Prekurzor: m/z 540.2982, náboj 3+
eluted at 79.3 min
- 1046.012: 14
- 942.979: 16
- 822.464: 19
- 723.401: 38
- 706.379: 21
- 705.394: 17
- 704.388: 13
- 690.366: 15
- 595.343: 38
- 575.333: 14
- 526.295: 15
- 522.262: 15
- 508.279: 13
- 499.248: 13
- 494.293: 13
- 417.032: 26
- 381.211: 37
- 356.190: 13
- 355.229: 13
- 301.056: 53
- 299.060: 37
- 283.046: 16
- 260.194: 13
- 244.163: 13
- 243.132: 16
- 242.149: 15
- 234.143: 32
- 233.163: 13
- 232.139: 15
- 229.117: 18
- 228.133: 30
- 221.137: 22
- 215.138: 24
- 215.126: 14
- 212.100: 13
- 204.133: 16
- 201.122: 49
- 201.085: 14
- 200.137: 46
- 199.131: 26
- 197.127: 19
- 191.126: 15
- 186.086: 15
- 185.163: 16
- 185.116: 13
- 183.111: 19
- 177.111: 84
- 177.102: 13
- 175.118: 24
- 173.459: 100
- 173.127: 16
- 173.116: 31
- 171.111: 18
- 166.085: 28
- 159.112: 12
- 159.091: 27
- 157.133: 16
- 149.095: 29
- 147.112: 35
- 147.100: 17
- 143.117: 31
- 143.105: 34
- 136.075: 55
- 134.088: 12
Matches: {"NLQGIAEAVQTLFSK": "firm, 99%"}
PTMs: none; Calculated monoisotopic mass: 1617.8726 Da; Matched intensity: 25%; Measured neutral mass: 1617.873 Da; Stretches of unproven order: N1-L2, G4-I5, A6-A8
Interpreted peaks:
y(1)	147.11
a(2)	200.14
b(2)	228.13
y(2)	234.14
GIA internal	242.15
b(3)	356.19
y(3)	381.21
y(4)	494.29
b(5)-H2O	508.28
b(5)	526.30
y(5)	595.34
y(6)-H2O	705.39
y(6)-NH3	706.38
y(6)	723.40
y(7)	822.46

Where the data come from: Recorded for this sample: organism: mouse gut microbiome with Escherichia coli spike-in; material: feces peptides spiked with E. coli peptides; treatment: 13C-labeled E. coli peptide spike-in; dose: 50 atom% 13C. Protein cleavage by trypsin. Which instrument and fragmentation? Orbitrap Fusion and HCD.